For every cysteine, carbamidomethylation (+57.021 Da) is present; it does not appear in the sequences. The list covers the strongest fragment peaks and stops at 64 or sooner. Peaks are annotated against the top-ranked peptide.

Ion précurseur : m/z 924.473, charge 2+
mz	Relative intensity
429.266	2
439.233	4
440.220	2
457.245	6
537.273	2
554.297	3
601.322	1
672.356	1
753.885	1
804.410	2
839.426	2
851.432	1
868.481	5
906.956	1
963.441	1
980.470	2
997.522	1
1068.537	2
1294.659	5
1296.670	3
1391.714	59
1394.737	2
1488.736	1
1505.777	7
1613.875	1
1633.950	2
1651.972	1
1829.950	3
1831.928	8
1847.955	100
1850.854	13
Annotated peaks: [(601.322, "y5"), (672.356, "y6 +A"), (868.481, "y8 +PV"), (997.522, "y9 +E"), (1294.659, "y12 +PEA"), (1391.714, "y13 +P"), (1505.777, "y14 +N"), (839.426, "y16^2 +AT"), (457.245, "b5"), (554.297, "b6 +P"), (851.432, "b9 +PEA"), (980.470, "b10 +E"), (1488.736, "y14-NH3"), (439.233, "b5-H2O"), (440.220, "b5-NH3"), (537.273, "b6-NH3"), (963.441, "b10-NH3"), (1847.955, "p")]
Likeliest peptide: VAATNPPEAEPVAVEEPK (prob. 99%)
Modified residues: none
Formula: C81H130N20O29
Measured neutral mass: 1846.931 Da
Cleavage: one end was not made by the enzyme

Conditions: Origin (species): Phytophthora nicotianae. Conditions of this sample: material: zoospore flagella membrane fraction; time: zoospore stage; medium: V8 liquid medium, then 2% water agar for 7 days, zoospores released in water; extract: membrane-enriched (Mem-PER), SDS-PAGE gel band in-gel tryptic digest. Proteins were cut into peptides with trypsin. Data acquired on timsTOF Pro.